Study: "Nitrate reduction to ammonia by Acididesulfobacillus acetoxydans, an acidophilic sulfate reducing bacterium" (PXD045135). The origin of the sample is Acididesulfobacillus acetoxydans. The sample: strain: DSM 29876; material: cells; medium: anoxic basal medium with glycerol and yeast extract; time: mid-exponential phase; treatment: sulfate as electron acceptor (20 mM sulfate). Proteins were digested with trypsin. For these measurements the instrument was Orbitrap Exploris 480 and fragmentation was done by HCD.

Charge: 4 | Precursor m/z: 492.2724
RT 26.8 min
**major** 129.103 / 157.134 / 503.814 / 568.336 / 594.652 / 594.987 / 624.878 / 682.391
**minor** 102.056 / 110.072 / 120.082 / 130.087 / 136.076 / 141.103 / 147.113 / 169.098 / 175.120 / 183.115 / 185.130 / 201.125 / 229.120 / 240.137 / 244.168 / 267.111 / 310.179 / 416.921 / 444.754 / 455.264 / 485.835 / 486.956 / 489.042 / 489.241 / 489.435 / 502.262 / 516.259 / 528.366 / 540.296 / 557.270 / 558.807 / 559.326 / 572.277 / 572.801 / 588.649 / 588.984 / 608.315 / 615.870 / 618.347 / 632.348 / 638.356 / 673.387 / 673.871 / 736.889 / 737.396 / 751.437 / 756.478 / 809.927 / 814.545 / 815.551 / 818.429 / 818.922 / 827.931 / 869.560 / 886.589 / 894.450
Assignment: ALYFRQGLEHLAEKYK
Match probability: 0.99
Runners-up: none
PTMs: none; Elemental formula: C92H140N24O24; Calculated mass: 1965.0472 Da; Intensity explained: 40%; Backbone bonds with an ion: 8 of 15; Species: Acididesulfobacillus acetoxydans; Residues whose order the peaks leave open: F4-E9, A12-K14
Ion assignments: y1+ (147.113), y2+ (310.179), y5+ (638.356), y6+ (751.437), y7++ (444.754), y13+++ (540.296), y14+++ (594.652), y15+++ (632.348), b2+ (185.130), b10++ (608.315), y1-H2O+ (129.103), y1-NH3+ (130.087), b7-H2O+ (818.429), a2+ (157.134), imm E (102.056), imm H (110.072), imm F (120.082), imm Y (136.076), y14+++ 13C (594.987)